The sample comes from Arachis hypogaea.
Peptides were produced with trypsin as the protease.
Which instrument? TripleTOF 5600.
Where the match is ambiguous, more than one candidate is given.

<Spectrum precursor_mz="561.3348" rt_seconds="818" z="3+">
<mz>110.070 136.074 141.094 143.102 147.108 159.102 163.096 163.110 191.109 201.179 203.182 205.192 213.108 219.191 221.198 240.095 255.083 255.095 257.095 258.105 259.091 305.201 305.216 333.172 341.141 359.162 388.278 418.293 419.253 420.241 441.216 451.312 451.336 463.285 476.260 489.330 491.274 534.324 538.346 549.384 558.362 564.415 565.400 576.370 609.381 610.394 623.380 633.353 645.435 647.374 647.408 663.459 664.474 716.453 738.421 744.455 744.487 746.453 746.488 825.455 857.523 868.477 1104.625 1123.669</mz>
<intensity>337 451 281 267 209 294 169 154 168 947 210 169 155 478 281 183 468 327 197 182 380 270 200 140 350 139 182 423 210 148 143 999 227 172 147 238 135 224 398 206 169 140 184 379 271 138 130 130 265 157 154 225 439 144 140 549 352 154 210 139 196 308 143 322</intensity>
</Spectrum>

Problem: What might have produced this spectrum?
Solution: (+304.21)-IASPAISEASK(+304.21) - very high, 99%

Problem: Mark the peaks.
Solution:
305.201 → y3^2
418.293 → b1
451.312 → y1
489.330 → b2
538.346 → y2
558.362 → b3-H2O
576.370 → b3
609.381 → y3
716.453 → a5
738.421 → y4
744.455 → b5
825.455 → y5
857.523 → b6

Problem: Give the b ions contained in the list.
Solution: b1, b2, b3, b5 and b6.

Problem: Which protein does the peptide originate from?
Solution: Rhodanese domain-containing protein (Ahy_A01g000286, A0A445EJR8), residues 136 to 146 (other genes whose proteins hold it: 1).

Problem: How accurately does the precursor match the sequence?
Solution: m/z (calc) = 561.3363; error = -2.7 ppm.